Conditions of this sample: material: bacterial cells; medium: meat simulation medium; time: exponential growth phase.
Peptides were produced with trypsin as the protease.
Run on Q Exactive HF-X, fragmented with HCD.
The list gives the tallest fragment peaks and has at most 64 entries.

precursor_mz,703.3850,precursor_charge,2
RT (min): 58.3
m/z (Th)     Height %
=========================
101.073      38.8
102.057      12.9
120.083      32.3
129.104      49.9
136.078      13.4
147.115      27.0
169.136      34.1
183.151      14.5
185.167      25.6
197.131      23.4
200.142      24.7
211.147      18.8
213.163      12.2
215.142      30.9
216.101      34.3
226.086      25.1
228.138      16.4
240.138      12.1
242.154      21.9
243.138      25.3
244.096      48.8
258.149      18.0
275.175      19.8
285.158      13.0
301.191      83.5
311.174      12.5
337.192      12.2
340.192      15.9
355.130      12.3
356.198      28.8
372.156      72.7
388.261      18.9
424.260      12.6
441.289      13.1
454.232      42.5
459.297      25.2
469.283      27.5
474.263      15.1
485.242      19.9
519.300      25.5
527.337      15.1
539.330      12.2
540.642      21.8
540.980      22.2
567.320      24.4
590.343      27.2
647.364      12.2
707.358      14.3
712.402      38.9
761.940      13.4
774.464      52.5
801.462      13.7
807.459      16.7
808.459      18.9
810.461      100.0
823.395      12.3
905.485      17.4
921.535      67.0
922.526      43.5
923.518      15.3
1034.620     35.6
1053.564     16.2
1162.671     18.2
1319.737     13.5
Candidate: NEQLFALMALQK (0.90)
Chemical formula: C63H104N16O18S
Calculated mass: 1404.7435 Da
Precursor mass error: +8.5 ppm
Share of listed intensity explained: 40%
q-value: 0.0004
Protein: Magnesium transporter (CKN69_12575, A0A2R8A1N5)
Protein's organism: Carnobacterium divergens
Observed mass: 1404.755 Da
Residues whose order the peaks leave open: N1-E2, A6-L7
Peak labels:
  147.12 y1
  275.18 y2
  388.26 y3
  459.30 y4
  590.34 y5
  774.46 y7
  921.54 y8
  1034.62 y9
  1162.67 y10
  244.10 b2
  372.16 b3
  485.24 b4
  129.10 y1-H2O
  258.15 y2-NH3
  441.29 y4-H2O
  226.09 b2-H2O
  355.13 b3-NH3
  216.10 a2
  101.07 imm Q
  102.06 imm E
  120.08 imm F